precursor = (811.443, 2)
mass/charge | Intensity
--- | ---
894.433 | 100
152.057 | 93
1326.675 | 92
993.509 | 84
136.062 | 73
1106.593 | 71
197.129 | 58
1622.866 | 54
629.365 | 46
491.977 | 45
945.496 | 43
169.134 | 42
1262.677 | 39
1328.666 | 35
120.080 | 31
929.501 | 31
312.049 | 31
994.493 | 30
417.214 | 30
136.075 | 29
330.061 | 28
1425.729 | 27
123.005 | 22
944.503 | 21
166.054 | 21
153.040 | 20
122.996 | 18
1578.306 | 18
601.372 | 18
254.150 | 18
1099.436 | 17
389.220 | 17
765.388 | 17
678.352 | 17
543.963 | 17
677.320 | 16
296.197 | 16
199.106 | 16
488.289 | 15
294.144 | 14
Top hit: VPVGYLVESGRLSVM(ox)
How sure: 99%
Modifications: oxidation on M15
Chemical formula: C72H120N18O22S
Theoretical neutral mass: 1620.8545 Da
Bond coverage: 8 of 14
Protein: Melanotransferrin (MELTF, P08582)
Marked peaks: 166.054: y1, 678.352: y6, 765.388: y7, 894.433: y8, 993.509: y9, 1106.593: y10, 1326.675: y12, 1425.729: y13, 197.129: b2, 296.197: b3, 629.365: b6, 944.503: b9, 929.501: y9-CH4SO, 1262.677: y12-CH4SO, 169.134: a2, 601.372: a6, 254.150: internal-PVG, 417.214: internal-PVGY, 136.075: Y immonium

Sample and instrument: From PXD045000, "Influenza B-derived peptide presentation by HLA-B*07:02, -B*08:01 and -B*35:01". Derived from Homo sapiens. Recorded for this sample: strain: C1R.B*35:01; material: B-lymphoblastoid cells; genotype: transfected with HLA-B*35:01; treatment: uninfected; extract: HLA class I peptides immunopurified with W6/32 antibody; fraction: pool 2. The workflow contained no protease digestion step. The instrument was Q Exactive.